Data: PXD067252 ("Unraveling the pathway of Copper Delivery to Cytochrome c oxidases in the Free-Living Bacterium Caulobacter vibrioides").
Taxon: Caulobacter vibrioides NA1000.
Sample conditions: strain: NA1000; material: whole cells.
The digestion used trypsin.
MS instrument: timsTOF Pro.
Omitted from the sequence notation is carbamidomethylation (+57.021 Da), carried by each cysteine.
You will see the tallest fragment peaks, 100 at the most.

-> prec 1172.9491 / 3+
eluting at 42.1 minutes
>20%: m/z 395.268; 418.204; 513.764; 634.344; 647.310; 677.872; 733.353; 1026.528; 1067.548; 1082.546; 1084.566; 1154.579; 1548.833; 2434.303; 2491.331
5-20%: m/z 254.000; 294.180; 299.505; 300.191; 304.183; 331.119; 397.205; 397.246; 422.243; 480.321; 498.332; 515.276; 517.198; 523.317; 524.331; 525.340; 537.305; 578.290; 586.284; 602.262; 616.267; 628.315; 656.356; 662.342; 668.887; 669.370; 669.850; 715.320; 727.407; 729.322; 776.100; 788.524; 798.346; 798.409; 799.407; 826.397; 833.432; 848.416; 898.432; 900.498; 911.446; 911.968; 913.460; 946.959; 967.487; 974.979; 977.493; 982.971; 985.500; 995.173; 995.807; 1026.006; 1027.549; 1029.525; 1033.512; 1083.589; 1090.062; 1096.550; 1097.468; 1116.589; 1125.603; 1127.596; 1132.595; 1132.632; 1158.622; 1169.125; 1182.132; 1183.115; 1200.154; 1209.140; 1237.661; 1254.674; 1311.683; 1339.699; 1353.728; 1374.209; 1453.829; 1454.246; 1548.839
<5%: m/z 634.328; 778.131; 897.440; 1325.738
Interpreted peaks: 418.204 y3, 733.353 y6, 1026.528 y9, 513.764 y9^2, 1154.579 y11, 634.344 y12^2, 669.850 y13^2, 1548.839 y15, 1082.546 y21^2, 498.332 b5, 1027.549 b10, 1254.674 b12, 1353.728 b13, 2434.303 b24, 2491.331 b25, 628.315 y5-H2O, 911.446 y8-H2O, 480.321 b5-H2O, 1237.661 b12-NH3, 395.268 internal PIAL
Candidates:
- LVTLADGTQQQVVVDQSGEPIALAGPPVSDIDQR [very likely, 90%]
Error: +4.2 ppm | Backbone bonds with an ion: 12 of 33 | Source protein: Flagellar M-ring protein (fliF, Q04954) | Order not fixed by the main ion series: L1-A5, D6-Q10, Q11-V12, V14-E19, P20-I21, P26-V28, S29-I31, D32-R34